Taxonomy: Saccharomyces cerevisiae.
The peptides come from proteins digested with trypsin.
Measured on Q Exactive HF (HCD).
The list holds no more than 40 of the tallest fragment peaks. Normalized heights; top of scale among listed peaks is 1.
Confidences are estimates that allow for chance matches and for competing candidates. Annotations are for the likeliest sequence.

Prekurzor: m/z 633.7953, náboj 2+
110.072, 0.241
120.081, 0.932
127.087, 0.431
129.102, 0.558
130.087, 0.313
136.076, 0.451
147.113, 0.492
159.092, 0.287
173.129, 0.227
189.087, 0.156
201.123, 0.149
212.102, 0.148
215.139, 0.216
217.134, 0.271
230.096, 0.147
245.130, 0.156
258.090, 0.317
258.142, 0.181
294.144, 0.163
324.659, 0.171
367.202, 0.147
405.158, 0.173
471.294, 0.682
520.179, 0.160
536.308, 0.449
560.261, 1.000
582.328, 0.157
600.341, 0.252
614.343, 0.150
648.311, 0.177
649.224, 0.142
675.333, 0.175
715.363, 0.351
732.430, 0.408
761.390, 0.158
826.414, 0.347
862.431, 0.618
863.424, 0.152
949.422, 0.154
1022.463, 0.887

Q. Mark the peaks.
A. y1 +K (147.113); y4 +PNL (471.294); y5 +E (600.341); y6 +D (715.363); y7 +F (862.431); y8 +C[Carbamidomethyl] (1022.463); y9 2+ +P (560.261); b2 +FP (245.130); b3 +C[Carbamidomethyl] (405.158); y1-H2O (129.102); y1-NH3 (130.087); y5-H2O (582.328); a2 (217.134); internal-PN (212.102); internal-PC[Carbamidomethyl]-CO (230.096); internal-PC[Carbamidomethyl] (258.090); Imm-F (120.081)

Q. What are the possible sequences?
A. FPC[Carbamidomethyl]FDEPNLK
Match confidence: 99%

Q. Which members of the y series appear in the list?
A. y1, y4, y5, y6, y7, y8 and y9.

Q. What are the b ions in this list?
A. b2 and b3.